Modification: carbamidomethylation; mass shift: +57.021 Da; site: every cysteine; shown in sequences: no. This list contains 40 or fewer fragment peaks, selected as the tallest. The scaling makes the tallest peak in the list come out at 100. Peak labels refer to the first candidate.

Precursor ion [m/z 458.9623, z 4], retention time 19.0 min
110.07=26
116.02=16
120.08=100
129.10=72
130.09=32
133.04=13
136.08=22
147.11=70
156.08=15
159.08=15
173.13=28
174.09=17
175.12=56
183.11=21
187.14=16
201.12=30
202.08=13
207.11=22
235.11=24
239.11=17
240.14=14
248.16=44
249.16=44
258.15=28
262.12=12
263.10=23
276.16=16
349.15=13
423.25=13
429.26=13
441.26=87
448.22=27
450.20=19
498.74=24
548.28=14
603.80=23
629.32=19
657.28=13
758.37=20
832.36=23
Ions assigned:
- imm(F), 120.08
- y1-H2O, 129.10
- y1, 147.11
- y1-NH3, 130.09
- internal-VT, 201.12
- internal-VT-CO, 173.13
- y2-H2O, 258.15
- y8++, 448.22
- imm(H), 110.07
- internal-SF, 235.11
- y9++, 498.74
- y11-NH3++, 603.80
- internal-SF-CO, 207.11
- internal-T[-18.0106]V, 183.11
- y7, 758.37
- b4, 450.20
- y6, 629.32
- internal-TH, 239.11
- a2, 174.09
- y2, 276.16
- y10++, 548.28
- b2, 202.08
- b3, 349.15
- imm(C(cam)), 133.04
Proposed sequence: NSFTCQVTHEGNT[-18.0106]VEK
Match probability: 50%
Not ruled out: NSFTCQVTHEGNTVE[-18.0106]K [35%]; something else [15%]
Precursor neutral mass: 1831.820 Da

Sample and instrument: Source organism: Homo sapiens. Digestion was done with trypsin. The instrument in this experiment was Q Exactive; ions were fragmented by HCD.